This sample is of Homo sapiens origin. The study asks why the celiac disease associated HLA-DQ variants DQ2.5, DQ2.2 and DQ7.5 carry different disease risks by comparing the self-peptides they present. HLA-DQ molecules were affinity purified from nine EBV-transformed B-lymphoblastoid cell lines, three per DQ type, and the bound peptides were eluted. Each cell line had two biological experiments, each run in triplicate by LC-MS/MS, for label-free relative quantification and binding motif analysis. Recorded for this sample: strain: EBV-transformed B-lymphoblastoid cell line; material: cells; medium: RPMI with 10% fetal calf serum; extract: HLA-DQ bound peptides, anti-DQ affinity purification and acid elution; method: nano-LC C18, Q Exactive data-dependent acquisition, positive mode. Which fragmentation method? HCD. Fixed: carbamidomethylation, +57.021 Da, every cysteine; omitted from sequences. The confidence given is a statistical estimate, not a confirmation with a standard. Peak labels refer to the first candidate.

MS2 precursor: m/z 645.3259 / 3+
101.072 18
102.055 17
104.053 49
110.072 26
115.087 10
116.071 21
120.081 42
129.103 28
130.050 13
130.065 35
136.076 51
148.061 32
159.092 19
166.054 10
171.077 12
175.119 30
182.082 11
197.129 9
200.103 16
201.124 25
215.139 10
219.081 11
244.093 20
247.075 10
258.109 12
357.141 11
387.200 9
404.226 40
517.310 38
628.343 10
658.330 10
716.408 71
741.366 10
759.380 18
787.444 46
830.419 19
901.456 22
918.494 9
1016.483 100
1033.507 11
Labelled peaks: y1 +R (175.119), y3 +TQ (404.226), y4 +I (517.310), y6 +AQ (716.408), y7 +A (787.444), y9 +DM (1033.507), b5 (658.330), b6 +T (759.380), b7 +A (830.419), b8 +A (901.456), b9 +D (1016.483), y3-NH3 (387.200), y5-NH3 (628.343), b6-H2O (741.366), a2 (201.124), internal IT-H2O (197.129), internal AQ (200.103), internal IT (215.139), internal DM-CO (219.081), internal DM (247.075), internal AAD (258.109), imm. Q (101.072), imm. M (104.053), imm. W (159.092)
Candidates:
- DLRSWTAADMAAQITQR - very high
Modifications: none
Monoisotopic mass: 1932.9476 Da
Precursor mass error: +4.3 ppm
Cleavages seen: 10 of 16
Stretches of unproven order: D1-W5, A12-Q13, T15-Q16